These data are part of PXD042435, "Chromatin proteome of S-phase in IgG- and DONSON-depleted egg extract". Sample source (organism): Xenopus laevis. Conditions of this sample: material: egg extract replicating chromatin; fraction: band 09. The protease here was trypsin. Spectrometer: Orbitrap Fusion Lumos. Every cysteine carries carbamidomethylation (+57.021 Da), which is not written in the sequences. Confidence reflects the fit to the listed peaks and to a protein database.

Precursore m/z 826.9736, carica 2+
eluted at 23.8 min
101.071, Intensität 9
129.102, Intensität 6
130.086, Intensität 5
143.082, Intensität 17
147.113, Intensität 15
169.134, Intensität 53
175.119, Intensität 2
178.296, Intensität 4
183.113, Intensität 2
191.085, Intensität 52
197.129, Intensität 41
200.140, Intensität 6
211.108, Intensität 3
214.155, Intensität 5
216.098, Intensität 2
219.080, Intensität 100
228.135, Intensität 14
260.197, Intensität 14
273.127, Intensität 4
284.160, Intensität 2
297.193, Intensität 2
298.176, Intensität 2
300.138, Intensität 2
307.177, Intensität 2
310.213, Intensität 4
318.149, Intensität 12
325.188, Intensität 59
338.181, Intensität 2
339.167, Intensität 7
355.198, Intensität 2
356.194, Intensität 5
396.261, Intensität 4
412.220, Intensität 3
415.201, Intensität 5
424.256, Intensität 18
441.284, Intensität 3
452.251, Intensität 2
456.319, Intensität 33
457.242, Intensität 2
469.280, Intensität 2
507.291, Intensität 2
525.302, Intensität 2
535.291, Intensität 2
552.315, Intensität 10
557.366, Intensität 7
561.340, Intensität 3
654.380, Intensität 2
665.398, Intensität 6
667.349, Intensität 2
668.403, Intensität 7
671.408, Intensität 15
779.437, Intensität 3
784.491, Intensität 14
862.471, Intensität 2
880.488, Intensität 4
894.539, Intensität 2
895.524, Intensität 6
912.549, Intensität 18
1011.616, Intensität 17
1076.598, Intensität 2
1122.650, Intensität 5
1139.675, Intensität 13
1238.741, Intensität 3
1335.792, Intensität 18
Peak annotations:
m/z 147.11: y1
m/z 260.20: y2
m/z 456.32: y4
m/z 557.37: y5
m/z 671.41: y6
m/z 784.49: y7
m/z 912.55: y8
m/z 1011.62: y9
m/z 1139.68: y10
m/z 1238.74: y11
m/z 1335.79: y12
m/z 668.40: y12²⁺
m/z 219.08: b2
m/z 318.15: b3
m/z 415.20: b4
m/z 129.10: y1-H2O
m/z 130.09: y1-NH3
m/z 654.38: y6-NH3
m/z 894.54: y8-H2O
m/z 895.52: y8-NH3
m/z 1122.65: y10-NH3
m/z 561.34: y10-H2O²⁺
m/z 300.14: b3-H2O
m/z 191.09: a2
m/z 169.13: int VP-CO
m/z 197.13: int VP
m/z 200.14: int VQ-CO
m/z 216.10: int NT
m/z 228.14: int VQ
m/z 298.18: int TPV
m/z 310.21: int PVI
m/z 325.19: int PVQ
m/z 356.19: int QVQ
m/z 412.22: int NTPV
m/z 424.26: int VPVQ
m/z 457.24: int QINT
m/z 469.28: int QVQI
m/z 552.32: int PVQVQ
m/z 665.40: int PVQVQI
m/z 101.07: Imm-Q
Hits: {"SMVPVQVQINTPVIK": "very strong, 99%"}
Chemical formula: C74H129N19O21S; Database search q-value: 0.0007; Observed mass: 1651.933 Da